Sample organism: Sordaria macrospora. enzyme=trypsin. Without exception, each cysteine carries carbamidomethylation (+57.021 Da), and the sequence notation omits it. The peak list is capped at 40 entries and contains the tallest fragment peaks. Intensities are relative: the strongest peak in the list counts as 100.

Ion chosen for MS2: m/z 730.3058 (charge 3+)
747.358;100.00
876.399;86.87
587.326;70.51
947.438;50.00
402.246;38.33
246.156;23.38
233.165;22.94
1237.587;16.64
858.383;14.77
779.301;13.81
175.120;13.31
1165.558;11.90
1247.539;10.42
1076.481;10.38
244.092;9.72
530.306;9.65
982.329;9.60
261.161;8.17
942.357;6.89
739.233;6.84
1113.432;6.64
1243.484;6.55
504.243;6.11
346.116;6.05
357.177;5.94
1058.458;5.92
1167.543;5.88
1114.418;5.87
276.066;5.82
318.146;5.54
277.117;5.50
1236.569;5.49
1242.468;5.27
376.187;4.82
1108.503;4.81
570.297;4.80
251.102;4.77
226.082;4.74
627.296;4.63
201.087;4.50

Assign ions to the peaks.
175.120: y1 | 246.156: y2 | 402.246: y4 | 530.306: y5 | 587.326: y6 | 747.358: y7 | 876.399: y8 | 947.438: y9 | 1076.481: y10 | 1247.539: y12 | 261.161: b2 | 376.187: b3 | 504.243: b5 | 779.301: b7 | 1113.432: b10 | 1242.468: b11 | 570.297: y6-NH3 | 858.383: y8-H2O | 233.165: a2 | 201.087: internal EA | 226.082: internal NE-H2O | 244.092: internal NE | 276.066: internal CD | 346.116: internal CGQ

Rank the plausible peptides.
LFDGACDYGNEAECGQGVAR
Conf.: 99%

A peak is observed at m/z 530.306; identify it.
The identity of the m/z 530.306 peak is y5: the last 5 residues (QGVAR), charge 1+.